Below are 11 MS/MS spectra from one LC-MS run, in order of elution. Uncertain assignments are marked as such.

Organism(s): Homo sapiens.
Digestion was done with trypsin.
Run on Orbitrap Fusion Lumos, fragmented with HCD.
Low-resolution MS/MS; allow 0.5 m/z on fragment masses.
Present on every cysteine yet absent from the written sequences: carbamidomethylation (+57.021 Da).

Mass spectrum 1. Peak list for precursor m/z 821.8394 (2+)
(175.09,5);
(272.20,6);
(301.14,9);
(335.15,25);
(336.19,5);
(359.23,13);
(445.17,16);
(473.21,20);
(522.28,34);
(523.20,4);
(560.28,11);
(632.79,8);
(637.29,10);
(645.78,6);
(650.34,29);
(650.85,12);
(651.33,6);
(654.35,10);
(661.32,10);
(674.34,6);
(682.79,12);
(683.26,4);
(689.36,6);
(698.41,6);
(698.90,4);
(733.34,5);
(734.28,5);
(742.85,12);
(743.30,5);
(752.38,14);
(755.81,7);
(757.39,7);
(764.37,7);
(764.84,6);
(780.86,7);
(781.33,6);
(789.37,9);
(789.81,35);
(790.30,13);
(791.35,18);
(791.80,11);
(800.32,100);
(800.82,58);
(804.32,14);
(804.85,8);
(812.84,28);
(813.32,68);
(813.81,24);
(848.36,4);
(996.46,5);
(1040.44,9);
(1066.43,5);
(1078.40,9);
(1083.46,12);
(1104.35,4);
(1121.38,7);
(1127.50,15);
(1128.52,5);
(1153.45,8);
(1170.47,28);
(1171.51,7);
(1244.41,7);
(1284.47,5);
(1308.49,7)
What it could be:
1. DYGHSSSR(cit)DDYPSR (prob. 90%)
Molecular formula: C67H95N21O28 | Calculated mass: 1641.6655 Da
Explained peaks: 175.09 y1, 359.23 y3, 522.28 y4, 637.29 y5, 752.38 y6, 996.46 y8, 1083.46 y9, 1170.47 y10, 654.35 y11++, 764.37 y13++, 473.21 b4, 560.28 b5, 1121.38 b10, 1284.47 b11, 1066.43 y9-NH3, 1153.45 y10-NH3, 1104.35 b10-NH3, 445.17 a4, 813.32 p-H2O++, 523.20 y4 iso1, 1171.51 y10 iso1

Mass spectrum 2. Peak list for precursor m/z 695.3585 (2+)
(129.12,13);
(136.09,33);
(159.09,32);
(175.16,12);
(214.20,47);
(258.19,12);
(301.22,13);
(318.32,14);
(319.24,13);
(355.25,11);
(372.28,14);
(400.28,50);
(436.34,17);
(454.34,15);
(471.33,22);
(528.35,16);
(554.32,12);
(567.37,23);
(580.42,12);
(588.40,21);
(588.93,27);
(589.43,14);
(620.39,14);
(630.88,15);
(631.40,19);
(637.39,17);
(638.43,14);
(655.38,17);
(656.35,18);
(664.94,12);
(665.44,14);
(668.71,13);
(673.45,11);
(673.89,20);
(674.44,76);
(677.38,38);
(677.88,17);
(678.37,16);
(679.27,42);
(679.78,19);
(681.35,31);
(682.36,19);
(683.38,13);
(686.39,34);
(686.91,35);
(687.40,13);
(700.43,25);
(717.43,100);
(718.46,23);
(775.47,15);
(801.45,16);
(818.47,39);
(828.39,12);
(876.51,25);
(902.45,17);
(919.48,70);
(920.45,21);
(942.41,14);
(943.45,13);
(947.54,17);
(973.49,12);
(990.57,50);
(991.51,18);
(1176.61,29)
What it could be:
1. VNWATTPSSQK(carb)K (prob. 85%)
2. something else (prob. 15%)
Molecular formula: C60H96N18O20 | Calculated mass: 1388.7048 Da
Explained peaks: 318.32 y2, 620.39 y5, 717.43 y6, 818.47 y7, 919.48 y8, 990.57 y9, 1176.61 y10, 588.93 y10++, 214.20 b2, 400.28 b3, 471.33 b4, 673.45 b6, 129.12 y1-H2O, 301.22 y2-NH3, 700.43 y6-NH3, 801.45 y7-NH3, 902.45 y8-NH3, 973.49 y9-NH3, 454.34 b4-NH3, 554.32 b5-H2O, 655.38 b6-H2O, 656.35 b6-NH3, 372.28 a3, 686.39 p-H2O++, 159.09 W immonium, 718.46 y6 iso1, 920.45 y8 iso1, 991.51 y9 iso1

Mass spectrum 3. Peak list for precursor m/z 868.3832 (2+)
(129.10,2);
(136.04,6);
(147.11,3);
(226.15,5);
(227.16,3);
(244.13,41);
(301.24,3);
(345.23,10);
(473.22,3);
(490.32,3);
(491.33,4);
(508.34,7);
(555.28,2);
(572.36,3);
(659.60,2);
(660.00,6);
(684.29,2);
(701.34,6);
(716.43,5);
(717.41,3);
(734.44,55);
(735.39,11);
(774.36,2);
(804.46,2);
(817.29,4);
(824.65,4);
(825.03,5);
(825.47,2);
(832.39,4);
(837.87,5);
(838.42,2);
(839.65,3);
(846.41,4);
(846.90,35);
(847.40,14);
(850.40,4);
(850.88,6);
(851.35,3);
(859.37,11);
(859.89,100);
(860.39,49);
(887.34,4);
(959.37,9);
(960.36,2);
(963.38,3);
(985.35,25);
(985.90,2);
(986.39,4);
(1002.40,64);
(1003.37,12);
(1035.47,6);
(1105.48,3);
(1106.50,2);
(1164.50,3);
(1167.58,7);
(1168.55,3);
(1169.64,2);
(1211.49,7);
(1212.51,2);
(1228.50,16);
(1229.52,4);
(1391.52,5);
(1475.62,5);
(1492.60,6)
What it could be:
1. (carb)-NREEEWDPEYTPK (prob. 45%)
2. something else (prob. 55%)
Explained peaks: 147.11 y1, 244.13 y2, 345.23 y3, 508.34 y4, 734.44 y6, 1035.47 y8, 1164.50 y9, 572.36 b4, 701.34 b5, 887.34 b6, 1002.40 b7, 1228.50 b9, 1391.52 b10, 1492.60 b11, 129.10 y1-H2O, 226.15 y2-H2O, 490.32 y4-H2O, 491.33 y4-NH3, 716.43 y6-H2O, 832.39 y7-NH3, 555.28 b4-NH3, 684.29 b5-NH3, 985.35 b7-NH3, 1211.49 b9-NH3, 1475.62 b11-NH3, 136.04 Y immonium, 735.39 y6 iso1, 1003.37 b7 iso1, 1212.51 b9-NH3 iso1, 1229.52 b9 iso1

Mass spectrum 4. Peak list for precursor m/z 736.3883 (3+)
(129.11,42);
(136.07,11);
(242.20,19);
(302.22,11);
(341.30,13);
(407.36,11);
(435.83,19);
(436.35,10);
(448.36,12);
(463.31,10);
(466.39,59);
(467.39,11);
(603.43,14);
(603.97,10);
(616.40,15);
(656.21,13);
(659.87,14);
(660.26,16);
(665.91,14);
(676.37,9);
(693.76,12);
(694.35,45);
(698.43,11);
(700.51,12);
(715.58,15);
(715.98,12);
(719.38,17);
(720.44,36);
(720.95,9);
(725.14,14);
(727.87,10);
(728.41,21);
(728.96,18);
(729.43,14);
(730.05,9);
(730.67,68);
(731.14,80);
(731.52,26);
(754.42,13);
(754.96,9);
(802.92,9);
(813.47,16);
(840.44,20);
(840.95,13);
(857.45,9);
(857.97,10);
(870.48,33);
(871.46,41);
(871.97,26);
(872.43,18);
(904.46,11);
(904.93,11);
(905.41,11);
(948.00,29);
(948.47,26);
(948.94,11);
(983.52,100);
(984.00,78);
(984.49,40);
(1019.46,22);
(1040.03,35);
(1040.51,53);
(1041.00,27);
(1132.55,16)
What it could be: no confident match

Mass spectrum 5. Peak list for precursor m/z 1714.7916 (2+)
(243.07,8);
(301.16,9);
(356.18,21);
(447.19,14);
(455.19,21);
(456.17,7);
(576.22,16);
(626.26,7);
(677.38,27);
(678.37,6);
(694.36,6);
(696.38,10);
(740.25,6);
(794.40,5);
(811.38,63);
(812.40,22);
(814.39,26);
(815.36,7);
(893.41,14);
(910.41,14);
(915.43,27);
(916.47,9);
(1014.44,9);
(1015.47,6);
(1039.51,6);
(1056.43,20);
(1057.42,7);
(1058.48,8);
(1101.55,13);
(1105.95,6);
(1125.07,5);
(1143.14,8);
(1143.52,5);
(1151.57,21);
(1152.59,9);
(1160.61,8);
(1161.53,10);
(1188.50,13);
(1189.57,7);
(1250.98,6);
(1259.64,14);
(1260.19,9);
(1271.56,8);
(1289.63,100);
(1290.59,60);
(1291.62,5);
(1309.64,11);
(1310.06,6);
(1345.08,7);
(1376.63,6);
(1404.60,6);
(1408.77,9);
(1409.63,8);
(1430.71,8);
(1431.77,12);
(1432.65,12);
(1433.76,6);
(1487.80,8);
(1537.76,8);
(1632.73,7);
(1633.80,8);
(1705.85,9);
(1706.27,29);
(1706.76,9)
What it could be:
1. (carb)-ANQVNGNAVQLKEEEEPMDTSSVTHTEHYK (prob. 50%)
2. something else (prob. 50%)
Explained peaks: 447.19 y3, 576.22 y4, 677.38 y5, 814.39 y6, 915.43 y7, 1014.44 y8, 1101.55 y9, 1188.50 y10, 1289.63 y11, 1404.60 y12, 1632.73 y14, 1259.64 y21++, 812.40 b8, 1039.51 b10, 1152.59 b11, 1376.63 b25++, 1271.56 y11-H2O, 794.40 b8-H2O, 893.41 b9-H2O, 1705.85 p-H2O++, 678.37 y5 iso1, 815.36 y6 iso1, 916.47 y7 iso1, 1015.47 y8 iso1, 1189.57 y10 iso1, 1290.59 y11 iso1, 1633.80 y14 iso1

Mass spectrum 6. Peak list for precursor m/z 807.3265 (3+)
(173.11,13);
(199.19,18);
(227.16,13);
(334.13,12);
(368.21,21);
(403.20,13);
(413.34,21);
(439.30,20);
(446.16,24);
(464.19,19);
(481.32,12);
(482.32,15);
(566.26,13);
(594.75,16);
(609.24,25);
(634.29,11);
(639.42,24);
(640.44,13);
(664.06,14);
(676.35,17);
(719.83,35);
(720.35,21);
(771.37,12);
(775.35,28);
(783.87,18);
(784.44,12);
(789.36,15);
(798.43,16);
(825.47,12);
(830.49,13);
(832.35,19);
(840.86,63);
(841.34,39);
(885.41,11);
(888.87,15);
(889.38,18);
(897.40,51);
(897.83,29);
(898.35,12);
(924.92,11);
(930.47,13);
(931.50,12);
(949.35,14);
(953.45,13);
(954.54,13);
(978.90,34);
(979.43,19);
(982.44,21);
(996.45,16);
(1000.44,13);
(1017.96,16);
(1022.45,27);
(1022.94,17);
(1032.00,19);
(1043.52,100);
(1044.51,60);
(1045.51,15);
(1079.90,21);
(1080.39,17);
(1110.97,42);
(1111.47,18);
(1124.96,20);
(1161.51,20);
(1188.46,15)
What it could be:
1. (carb)-SMDSYLNQSYGMDNHSGGGGGSR (prob. 60%)
2. something else (prob. 40%)
Explained peaks: 634.29 y8, 771.37 y9, 885.41 y10, 1000.44 y11, 566.26 y12++, 1188.46 y13, 594.75 y13++, 676.35 y14++, 719.83 y15++, 783.87 y16++, 840.86 y17++, 897.40 y18++, 978.90 y19++, 1022.45 y20++, 464.19 b4, 982.44 b8, 825.47 b14++, 446.16 b4-H2O, 609.24 b5-H2O, 1079.90 y21++ or b21++

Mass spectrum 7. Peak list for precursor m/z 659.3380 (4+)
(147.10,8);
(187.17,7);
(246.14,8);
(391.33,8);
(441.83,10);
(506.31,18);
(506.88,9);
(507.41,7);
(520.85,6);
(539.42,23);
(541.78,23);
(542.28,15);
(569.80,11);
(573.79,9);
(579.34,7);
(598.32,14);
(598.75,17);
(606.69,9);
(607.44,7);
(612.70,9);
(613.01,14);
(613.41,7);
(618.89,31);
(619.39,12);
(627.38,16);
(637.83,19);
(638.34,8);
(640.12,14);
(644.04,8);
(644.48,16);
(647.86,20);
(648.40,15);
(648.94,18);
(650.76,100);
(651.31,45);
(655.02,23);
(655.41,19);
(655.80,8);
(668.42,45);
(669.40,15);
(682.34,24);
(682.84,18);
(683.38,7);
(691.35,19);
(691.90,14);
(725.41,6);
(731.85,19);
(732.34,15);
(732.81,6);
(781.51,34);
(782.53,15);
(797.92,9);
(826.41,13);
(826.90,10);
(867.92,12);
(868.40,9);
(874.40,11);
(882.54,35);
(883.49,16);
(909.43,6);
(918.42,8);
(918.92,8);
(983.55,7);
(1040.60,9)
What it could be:
1. (carb)-FSTHESAAHAIVSVNGTTIEGHVVK (prob. 75%)
2. something else (prob. 25%)
Explained peaks: 147.10 y1, 246.14 y2, 539.42 y5, 668.42 y6, 781.51 y7, 391.33 y7++, 882.54 y8, 983.55 y9, 1040.60 y10, 520.85 y10++, 732.34 b6, 874.40 b8, 506.31 b9++, 541.78 b10++, 598.32 b11++, 647.86 b12++, 691.35 b13++, 797.92 b15++, 826.41 b16++, 682.34 b13-H2O++, 731.85 b14-H2O++, 867.92 b17-H2O++, 441.83 y8++ or y13-H2O+++, 627.38 y12++ or b5-H2O, 655.02 p-H2O++++, 669.40 y6 iso1, 782.53 y7 iso1, 883.49 y8 iso1

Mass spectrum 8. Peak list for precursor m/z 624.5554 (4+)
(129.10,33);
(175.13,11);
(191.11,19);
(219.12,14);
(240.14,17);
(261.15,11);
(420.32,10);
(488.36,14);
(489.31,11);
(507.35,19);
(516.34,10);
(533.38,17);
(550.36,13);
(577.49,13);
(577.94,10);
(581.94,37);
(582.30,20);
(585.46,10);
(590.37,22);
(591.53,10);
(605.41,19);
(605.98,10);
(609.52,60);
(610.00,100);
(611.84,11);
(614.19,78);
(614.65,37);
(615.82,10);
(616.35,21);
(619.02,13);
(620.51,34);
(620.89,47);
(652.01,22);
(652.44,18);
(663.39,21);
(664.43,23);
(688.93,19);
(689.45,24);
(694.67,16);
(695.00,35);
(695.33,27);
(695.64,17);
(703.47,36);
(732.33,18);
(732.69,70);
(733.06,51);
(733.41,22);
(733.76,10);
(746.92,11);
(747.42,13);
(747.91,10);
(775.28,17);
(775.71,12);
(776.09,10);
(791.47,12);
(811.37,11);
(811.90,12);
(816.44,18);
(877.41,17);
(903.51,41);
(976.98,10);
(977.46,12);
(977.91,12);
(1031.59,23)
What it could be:
1. (carb)-EKLEAEMEAARHEHQLMLMR (prob. 25%)
2. EK(carb)LEAEMEAARHEHQLMLMR (prob. 5%)
3. something else (prob. 70%)
Same sequence; the site is what is uncertain.
Explained peaks (top candidate): 175.13 y1, 550.36 y4, 663.39 y5, 791.47 y6, 746.92 y12++, 811.90 y13++, 877.41 y14++, 977.46 y16++, 695.00 y17+++, 732.69 y18+++, 614.19 b5, 611.84 b15+++, 775.28 y19+++ or b13-H2O++

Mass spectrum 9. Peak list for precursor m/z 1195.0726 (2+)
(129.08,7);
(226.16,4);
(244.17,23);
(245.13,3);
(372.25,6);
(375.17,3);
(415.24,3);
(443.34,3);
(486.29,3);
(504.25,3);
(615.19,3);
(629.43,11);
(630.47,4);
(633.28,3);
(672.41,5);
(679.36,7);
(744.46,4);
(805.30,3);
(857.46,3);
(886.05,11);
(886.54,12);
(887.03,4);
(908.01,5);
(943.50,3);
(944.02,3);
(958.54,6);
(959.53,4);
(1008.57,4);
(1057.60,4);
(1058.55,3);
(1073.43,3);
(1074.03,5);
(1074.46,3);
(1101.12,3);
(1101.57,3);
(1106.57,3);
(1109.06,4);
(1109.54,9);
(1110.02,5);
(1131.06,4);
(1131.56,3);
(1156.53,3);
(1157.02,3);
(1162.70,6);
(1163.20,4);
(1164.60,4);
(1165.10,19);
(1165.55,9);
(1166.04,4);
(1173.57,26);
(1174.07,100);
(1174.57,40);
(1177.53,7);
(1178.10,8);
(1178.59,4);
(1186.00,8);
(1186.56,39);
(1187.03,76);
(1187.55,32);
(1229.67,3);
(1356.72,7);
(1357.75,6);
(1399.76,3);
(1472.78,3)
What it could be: not identified

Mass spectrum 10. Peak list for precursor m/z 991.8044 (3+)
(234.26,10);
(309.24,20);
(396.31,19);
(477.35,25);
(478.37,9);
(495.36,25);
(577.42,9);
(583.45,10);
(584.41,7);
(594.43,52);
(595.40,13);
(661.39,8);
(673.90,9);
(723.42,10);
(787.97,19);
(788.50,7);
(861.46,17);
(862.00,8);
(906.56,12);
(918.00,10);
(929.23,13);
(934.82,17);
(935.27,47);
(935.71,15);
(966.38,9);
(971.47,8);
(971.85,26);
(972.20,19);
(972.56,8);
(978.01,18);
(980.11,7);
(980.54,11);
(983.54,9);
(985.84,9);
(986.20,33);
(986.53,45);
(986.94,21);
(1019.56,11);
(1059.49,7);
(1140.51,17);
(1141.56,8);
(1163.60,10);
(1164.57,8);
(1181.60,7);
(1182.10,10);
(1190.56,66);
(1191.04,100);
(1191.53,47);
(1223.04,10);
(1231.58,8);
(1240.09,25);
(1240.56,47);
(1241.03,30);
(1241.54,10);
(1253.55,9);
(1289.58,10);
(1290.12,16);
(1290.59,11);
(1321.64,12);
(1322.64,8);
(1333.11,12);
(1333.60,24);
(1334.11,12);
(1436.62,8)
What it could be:
1. (carb)-QHSVVPSQIFELEDGTSSYKDFAMSK (prob. 40%)
2. something else (prob. 60%)
Explained peaks: 234.26 y2, 583.45 y5, 1163.60 y10, 1321.64 y12, 661.39 y12++, 1436.62 y13, 978.01 y17++, 1191.04 y21++, 1240.56 y22++, 1290.12 y23++, 1333.60 y24++, 935.27 y25+++, 309.24 b2, 396.31 b3, 495.36 b4, 594.43 b5, 906.56 b8, 1019.56 b9, 971.47 y8-H2O, 972.56 y8-NH3, 1059.49 y9-NH3, 1181.60 y21-H2O++, 477.35 b4-H2O, 577.42 b5-NH3, 986.20 p-H2O+++, 478.37 b4-H2O iso1, 595.40 b5 iso1, 1164.57 y10 iso1, 1322.64 y12 iso1

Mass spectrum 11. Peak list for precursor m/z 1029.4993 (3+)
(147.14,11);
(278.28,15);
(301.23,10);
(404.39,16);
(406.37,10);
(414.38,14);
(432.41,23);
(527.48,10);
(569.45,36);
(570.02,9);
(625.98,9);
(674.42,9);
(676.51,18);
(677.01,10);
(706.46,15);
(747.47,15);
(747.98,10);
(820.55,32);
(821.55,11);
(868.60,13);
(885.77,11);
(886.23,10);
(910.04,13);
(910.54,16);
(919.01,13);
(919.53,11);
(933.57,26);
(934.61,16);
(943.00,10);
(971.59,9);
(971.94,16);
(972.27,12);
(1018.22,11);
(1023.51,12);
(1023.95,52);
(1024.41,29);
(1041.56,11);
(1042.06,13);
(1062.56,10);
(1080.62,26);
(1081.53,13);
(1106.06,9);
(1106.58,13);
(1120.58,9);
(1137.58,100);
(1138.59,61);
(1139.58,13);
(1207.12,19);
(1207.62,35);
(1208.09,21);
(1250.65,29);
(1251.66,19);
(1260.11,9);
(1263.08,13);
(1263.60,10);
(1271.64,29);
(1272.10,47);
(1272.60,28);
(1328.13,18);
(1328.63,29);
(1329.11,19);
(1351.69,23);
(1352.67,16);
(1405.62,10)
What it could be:
1. SSSGLLEW(ox)ESKSDALETLGFLNHYQMK (prob. 90%)
Molecular formula: C136H208N34O46S | Calculated mass: 3085.4703 Da
Explained peaks: 278.28 y2, 406.37 y3, 569.45 y4, 706.46 y5, 820.55 y6, 933.57 y7, 1080.62 y8, 1137.58 y9, 1250.65 y10, 625.98 y10++, 1351.69 y11, 676.51 y11++, 1041.56 y18++, 1106.06 y19++, 1207.12 y20++, 1272.10 y21++, 1328.63 y22++, 432.41 b5, 674.42 b7, 747.47 b14++, 868.60 b16++, 919.01 b17++, 1062.56 y8-H2O, 1120.58 y9-NH3, 301.23 b4-H2O, 414.38 b5-H2O, 910.04 b17-H2O++, 147.14 y1 or a2, 1405.62 b25++ or b13-NH3, 1023.95 p-H2O+++, 821.55 y6 iso1, 934.61 y7 iso1, 1081.53 y8 iso1, 1138.59 y9 iso1, 1251.66 y10 iso1, 1352.67 y11 iso1